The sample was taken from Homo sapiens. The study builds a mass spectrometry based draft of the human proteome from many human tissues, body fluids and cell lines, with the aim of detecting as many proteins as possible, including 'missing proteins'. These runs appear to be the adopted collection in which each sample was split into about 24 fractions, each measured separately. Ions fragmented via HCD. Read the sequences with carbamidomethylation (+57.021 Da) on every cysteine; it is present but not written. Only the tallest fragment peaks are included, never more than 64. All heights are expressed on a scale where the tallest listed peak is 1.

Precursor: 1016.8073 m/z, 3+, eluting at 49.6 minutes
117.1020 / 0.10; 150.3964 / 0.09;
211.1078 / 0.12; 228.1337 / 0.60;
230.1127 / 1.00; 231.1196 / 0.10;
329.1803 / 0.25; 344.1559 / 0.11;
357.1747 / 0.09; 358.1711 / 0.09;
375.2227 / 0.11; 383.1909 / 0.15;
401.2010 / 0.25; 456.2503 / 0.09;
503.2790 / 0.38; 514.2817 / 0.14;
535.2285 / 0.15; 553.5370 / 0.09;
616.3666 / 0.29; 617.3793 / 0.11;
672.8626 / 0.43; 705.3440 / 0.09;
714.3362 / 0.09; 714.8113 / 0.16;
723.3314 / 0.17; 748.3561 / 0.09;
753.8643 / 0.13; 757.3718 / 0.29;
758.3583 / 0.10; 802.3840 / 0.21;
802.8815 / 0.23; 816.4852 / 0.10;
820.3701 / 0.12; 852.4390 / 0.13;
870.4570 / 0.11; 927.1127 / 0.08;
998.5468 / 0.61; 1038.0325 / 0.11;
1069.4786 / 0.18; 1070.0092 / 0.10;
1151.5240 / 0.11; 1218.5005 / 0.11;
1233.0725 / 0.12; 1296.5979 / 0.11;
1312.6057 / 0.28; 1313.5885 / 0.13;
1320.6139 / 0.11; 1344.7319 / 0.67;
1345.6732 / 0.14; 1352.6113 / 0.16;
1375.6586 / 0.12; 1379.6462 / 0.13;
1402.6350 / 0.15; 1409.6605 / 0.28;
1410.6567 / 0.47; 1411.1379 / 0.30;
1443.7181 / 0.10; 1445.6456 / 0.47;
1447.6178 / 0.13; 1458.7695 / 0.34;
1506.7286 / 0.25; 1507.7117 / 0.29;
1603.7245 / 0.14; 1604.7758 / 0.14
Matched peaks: 230.1127 is y2 +PN, 344.1559 is y3 +N, 1312.6057 is y12, 1409.6605 is y13 +P, 705.3440 is y13^2+, 1506.7286 is y14 +P, 753.8643 is y14^2+, 802.3840 is y15^2+ +P, 1069.4786 is y20^2+, 1296.5979 is y23^2+ +QYY, 1411.1379 is y25^2+ +TQ, 228.1337 is b2 +VQ, 329.1803 is b3 +T, 748.3561 is b6 +QQY, 1445.6456 is b12, 723.3314 is b12^2+, 820.3701 is b14^2+ +PP, 1402.6350 is y25-NH3^2+, 211.1078 is b2-NH3, 1313.5885 is b11-H2O, 714.8113 is b12-NH3^2+, 358.1711 is internal QTQ, 535.2285 is internal PHGEN, 802.8815 is y15^2+ M+1, 1410.6567 is y13 M+1
ID: VQTQQYYPHGENPPPPGFIM(+15.99)HGNVNPN
Confidence in the match: 0.90
Modified residues: oxidation on M20 | Molecular formula: C136H194N38O41S | Mass error: +0.5 ppm | Backbone bonds with an ion: 11 of 26 | Protein match: Protein transport protein Sec31A (SEC31A, O94979) | Taxon: Homo sapiens | Neutral mass: 3047.400 Da